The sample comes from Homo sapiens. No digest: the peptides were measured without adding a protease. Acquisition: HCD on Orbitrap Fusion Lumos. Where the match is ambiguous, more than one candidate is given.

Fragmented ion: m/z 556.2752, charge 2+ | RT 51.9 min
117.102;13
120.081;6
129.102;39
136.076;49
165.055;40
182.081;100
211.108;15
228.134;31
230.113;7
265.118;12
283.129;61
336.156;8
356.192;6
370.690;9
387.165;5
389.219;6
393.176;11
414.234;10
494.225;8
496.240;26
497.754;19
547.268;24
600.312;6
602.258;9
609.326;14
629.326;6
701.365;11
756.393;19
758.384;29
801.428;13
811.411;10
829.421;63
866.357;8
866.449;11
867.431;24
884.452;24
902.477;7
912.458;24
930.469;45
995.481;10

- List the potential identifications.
  KVADWTGATY
Assignment confidence: near certain, 99%
Lower-ranked matches: none found

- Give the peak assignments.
  136.076 = Imm-Y, 182.081 = y1, 230.113 = TGA internal, 265.118 = y2-H2O, 283.129 = y2, 336.156 = y3-H2O, 370.690 = b7-H2O^2, 393.176 = y4-H2O, 414.234 = b4, 494.225 = y5-H2O, 547.268 = precursor-H2O^2, 600.312 = b5, 701.365 = b6, 758.384 = b7, 801.428 = a8, 811.411 = b8-H2O, 829.421 = b8, 902.477 = a9, 912.458 = b9-H2O, 930.469 = b9

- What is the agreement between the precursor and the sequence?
  From the calculated m/z, 556.2746, an error of +1.1 ppm follows.

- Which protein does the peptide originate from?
  Eukaryotic translation initiation factor 3 subunit D (EIF3D, O15371), residues 41 to 50.

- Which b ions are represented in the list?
  b4, b5, b6, b7, b8 and b9.